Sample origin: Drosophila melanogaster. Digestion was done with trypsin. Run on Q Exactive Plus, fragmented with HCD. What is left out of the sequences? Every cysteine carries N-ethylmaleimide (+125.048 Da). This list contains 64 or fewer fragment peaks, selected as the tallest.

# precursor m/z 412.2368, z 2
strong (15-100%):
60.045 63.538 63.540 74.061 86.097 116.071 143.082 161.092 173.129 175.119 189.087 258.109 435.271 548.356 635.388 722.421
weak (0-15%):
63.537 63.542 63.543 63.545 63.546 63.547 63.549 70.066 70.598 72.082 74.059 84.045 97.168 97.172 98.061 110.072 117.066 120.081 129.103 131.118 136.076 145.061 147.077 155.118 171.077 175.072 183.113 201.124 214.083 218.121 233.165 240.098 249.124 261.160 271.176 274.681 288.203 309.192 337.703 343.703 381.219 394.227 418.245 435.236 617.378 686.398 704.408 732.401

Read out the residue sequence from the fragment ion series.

For precursor m/z 412.2368 and charge 2+: neutral mass 822.459 Da.

Series: y; read from: C-terminus; start: water plus a proton (19.018):
y1 175.119: +156.101 = R
y2 288.203: +113.084 = L/I
y3 435.271: +147.068 = F
y4 548.356: +113.085 = L/I
y5 635.388: +87.032 = S
y6 722.421: +87.033 = S
Interval from the last y ion to the full peptide (MH+): 101.05 = T

The assignment is TSSIFLR, and calculation gives its mass as 822.460 Da. The masses do not tell L from I, so that choice is not read from the ladders.

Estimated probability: 0.98
Labelled peaks:
mz,ion
60.045,Imm-S
74.061,a1
86.097,Imm-L/I
120.081,Imm-F
147.077,internal-SS-28
161.092,a2
171.077,b2-18
173.129,internal-SI-28
175.072,internal-SS
175.119,y1
183.113,internal-SI-18
189.087,b2
201.124,internal-SI
233.165,internal-IF-28
258.109,b3-18
261.160,internal-IF
271.176,y2-17
274.681,y4(2+)
288.203,y2
309.192,y5-18(2+)
418.245,y3-17
435.271,y3
548.356,y4
617.378,y5-18
635.388,y5
704.408,y6-18
722.421,y6